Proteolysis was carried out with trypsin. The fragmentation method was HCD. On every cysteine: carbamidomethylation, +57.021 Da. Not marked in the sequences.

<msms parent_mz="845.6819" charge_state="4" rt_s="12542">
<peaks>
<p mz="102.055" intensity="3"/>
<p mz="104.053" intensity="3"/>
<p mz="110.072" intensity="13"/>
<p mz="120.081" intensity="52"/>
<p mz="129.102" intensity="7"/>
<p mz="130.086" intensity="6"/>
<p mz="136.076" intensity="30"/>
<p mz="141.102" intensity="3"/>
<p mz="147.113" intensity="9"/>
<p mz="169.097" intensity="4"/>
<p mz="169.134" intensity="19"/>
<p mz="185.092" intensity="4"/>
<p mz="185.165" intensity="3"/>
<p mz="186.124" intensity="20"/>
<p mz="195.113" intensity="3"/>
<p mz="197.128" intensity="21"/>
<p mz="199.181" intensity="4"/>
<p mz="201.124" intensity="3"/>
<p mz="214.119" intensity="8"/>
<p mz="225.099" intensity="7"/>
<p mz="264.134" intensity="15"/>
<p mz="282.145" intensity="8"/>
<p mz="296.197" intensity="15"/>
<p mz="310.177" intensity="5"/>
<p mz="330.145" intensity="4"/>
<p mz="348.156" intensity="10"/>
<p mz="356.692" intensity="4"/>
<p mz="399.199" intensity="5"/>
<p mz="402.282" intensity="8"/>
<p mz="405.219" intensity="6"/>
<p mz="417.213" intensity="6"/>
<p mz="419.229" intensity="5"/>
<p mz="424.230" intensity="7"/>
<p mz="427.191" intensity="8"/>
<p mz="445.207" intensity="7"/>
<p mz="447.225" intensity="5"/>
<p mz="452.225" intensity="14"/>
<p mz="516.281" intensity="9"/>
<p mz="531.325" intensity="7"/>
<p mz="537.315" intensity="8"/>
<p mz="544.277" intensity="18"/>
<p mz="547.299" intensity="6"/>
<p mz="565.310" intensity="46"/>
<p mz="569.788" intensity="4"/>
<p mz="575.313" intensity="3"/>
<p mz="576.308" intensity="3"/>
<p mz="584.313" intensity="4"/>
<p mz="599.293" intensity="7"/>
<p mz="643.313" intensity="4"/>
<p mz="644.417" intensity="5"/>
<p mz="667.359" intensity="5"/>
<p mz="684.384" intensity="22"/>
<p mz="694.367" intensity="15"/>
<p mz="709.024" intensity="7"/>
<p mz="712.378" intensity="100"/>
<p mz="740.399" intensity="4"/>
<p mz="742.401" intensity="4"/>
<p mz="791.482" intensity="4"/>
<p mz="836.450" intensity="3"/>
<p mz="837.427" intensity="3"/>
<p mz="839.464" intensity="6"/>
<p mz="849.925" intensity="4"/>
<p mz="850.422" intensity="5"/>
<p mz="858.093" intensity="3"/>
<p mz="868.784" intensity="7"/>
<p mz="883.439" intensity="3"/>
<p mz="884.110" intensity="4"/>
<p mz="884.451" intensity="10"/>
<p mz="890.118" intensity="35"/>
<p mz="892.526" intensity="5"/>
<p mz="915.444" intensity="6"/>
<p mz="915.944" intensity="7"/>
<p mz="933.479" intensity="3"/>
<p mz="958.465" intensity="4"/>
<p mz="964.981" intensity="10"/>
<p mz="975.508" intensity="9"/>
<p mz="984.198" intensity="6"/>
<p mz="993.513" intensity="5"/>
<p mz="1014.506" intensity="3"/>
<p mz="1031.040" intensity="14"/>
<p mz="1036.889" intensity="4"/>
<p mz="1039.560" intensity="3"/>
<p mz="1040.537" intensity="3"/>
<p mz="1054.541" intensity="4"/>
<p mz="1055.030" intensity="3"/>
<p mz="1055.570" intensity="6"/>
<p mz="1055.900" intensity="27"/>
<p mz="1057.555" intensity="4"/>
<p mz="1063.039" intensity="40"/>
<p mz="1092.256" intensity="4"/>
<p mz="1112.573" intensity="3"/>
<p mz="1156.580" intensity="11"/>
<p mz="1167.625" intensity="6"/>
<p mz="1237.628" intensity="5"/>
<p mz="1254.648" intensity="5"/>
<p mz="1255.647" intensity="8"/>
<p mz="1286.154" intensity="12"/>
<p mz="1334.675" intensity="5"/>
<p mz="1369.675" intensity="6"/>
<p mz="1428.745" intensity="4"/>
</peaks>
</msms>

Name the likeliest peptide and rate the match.
HSGGLLFPPSYVPVVMSELSDQM[Oxidation]TFIERVK - 0.99

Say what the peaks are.
147.113 y1, 402.282 y3, 531.325 y4, 644.417 y5, 791.482 y6, 892.526 y7, 1039.560 y8, 1167.625 y9, 584.313 y9^2, 1369.675 y11, 849.925 y14^2, 915.444 y15^2, 964.981 y16^2, 1014.506 y17^2, 1063.039 y18^2, 709.024 y18^3, 1112.573 y19^2, 1237.628 y21^2, 1286.154 y22^2, 1334.675 y23^2, 890.118 y23^3, 225.099 b2, 452.225 b5, 565.310 b6, 712.378 b7, 356.692 b7^2, 405.219 b8^2, 993.513 b10, 1156.580 b11, 1255.647 b12, 129.102 y1-H2O, 130.086 y1-NH3, 575.313 y9-H2O^2, 883.439 y15-CH4SO^2, 1031.040 y18-CH4SO^2, 547.299 b6-H2O, 694.367 b7-H2O, 975.508 b10-H2O, 569.788 b11-H2O^2, 1040.537 b20-H2O^2, 424.230 a5, 537.315 a6, 684.384 a7, 169.134 VP-CO internal, 185.092 PS internal, 195.113 PP internal, 197.128 VP internal, 201.124 LS internal, 264.134 PPS-H2O internal, 282.145 PPS internal, 296.197 VPV internal, 330.145 PSY-H2O internal, 348.156 PSY internal, 445.207 PPSY internal, 447.225 PSYV internal, 544.277 PPSYV internal, 643.313 PVVMSE internal, 102.055 imm E, 104.053 imm M, 110.072 imm H, 120.081 imm F, 136.076 imm Y, 850.422 y14^2 M+1, 915.944 y15^2 M+1

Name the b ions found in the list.
b2, b5, b6, b7, b8, b10, b11 and b12.

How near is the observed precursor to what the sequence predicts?
Theoretical m/z 845.6821; mass error -0.2 ppm.

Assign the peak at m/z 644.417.
The m/z 644.417 peak is y5, meaning the last 5 residues (IERVK), charge 1+.

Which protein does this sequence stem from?
UDP-glucuronosyltransferase 2B4 (UGT2B4, P06133), residues 183 to 212.